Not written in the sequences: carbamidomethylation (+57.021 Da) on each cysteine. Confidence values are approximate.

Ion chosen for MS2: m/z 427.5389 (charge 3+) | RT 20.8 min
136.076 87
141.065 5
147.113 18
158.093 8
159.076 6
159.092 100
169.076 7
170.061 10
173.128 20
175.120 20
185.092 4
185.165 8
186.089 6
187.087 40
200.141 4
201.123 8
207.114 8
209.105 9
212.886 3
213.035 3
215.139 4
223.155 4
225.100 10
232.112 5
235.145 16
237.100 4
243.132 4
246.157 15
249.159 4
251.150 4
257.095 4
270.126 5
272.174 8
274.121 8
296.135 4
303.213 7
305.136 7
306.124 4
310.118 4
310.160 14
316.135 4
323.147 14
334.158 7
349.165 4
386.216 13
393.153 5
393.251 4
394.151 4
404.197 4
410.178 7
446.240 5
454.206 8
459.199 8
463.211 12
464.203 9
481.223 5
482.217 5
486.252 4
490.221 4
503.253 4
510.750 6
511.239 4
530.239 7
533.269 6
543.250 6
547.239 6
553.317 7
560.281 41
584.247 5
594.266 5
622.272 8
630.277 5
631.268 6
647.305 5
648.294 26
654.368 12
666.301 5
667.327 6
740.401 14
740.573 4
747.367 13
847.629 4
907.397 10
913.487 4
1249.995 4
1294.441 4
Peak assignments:
| m/z | ion |
|---|---|
| 175.120 | y1 |
| 246.157 | y2 |
| 446.240 | y4 |
| 503.253 | y5 |
| 560.281 | y6 |
| 274.121 | b2 |
| 459.199 | b4 |
| 622.272 | b5 |
| 158.093 | y1-NH3 |
| 543.250 | y6-NH3 |
| 594.266 | a5 |
| 186.089 | int(GGA) |
| 136.076 | imm. Y |
| 159.092 | imm. W |
Match: WSGQYVGGAEAR, 99%
Modifications: none; Molecular formula: C56H81N17O18; Calculated mass: 1279.5945 Da; Precursor error: +0.3 ppm; Matched intensity: 37%; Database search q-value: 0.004; Measured neutral mass: 1279.595 Da; Cleavage: one end was not made by the enzyme

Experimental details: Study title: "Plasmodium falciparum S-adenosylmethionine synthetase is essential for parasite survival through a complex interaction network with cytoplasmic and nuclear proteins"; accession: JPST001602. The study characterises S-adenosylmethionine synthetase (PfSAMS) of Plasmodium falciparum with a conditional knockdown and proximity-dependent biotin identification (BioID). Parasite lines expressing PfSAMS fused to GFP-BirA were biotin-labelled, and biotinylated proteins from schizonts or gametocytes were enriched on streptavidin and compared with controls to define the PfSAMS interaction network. Sample details: organism: Plasmodium falciparum; strain: NF54; extract: streptavidin pull-down of biotinylated proteins; method: nanoLC-MS/MS Orbitrap Exploris 480 DDA positive mode. Proteolysis was carried out with trypsin. Fragmented by HCD.